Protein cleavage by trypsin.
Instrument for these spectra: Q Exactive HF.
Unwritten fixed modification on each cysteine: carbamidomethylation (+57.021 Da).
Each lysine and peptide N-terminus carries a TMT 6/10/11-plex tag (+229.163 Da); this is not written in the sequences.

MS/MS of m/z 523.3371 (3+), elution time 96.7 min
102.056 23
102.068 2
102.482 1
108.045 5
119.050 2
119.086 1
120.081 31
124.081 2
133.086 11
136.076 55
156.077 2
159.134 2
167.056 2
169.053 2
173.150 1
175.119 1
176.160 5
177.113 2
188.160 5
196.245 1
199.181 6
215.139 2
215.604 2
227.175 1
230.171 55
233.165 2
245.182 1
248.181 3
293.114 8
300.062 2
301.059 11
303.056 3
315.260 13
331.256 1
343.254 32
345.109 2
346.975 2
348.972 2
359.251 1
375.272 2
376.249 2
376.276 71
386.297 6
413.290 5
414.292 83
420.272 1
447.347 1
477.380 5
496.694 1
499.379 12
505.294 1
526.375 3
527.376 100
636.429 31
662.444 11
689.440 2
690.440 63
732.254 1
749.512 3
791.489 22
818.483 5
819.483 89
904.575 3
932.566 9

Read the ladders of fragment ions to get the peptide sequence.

For the precursor at m/z 523.3371 in charge state 3+, the neutral mass is 1566.989 Da.

y series, read from the C-terminus, starting from water plus a proton (19.018):
y1 376.276: +357.258 = K(+229.16)
y3 636.429: +260.153 = a gap, perhaps F + L/I
y4 749.512: +113.083 = L/I
Beyond the last y ion, up to the whole peptide (MH+): 818.48 = a gap, not read here

Reading from the N-terminal end, the b series starts at a proton (1.007):
b1 343.254: +342.247 = L/I with the terminal +229.16
b2 414.292: +71.038 = A
b3 527.376: +113.084 = L/I
b4 690.440: +163.064 = Y
b5 819.483: +129.043 = E
b6 932.566: +113.083 = L/I
From the final b ion to the full peptide (MH+, water subtracted): 617.42 = a gap, not read here

Partial sequence: LALYEL<260.153>K. Mass does not tell L from I, so L stands for either.

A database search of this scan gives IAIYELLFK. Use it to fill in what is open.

260.153 = LF (calculated 260.152)
Whole peptide: calculated 1566.979 Da, measured 1566.989.

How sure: firm, 99%
Ion assignments:
102.06  immonium E
120.08  immonium F
136.08  immonium Y
199.18  LL-CO internal
227.18  LL internal
230.17  whole tag
293.11  YE internal
315.26  a1
343.25  b1
359.25  y1-NH3
376.28  y1
386.30  a2
414.29  b2
499.38  a3
527.38  b3
636.43  y3
662.44  a4
690.44  b4
749.51  y4
791.49  a5
819.48  b5
904.58  a6
932.57  b6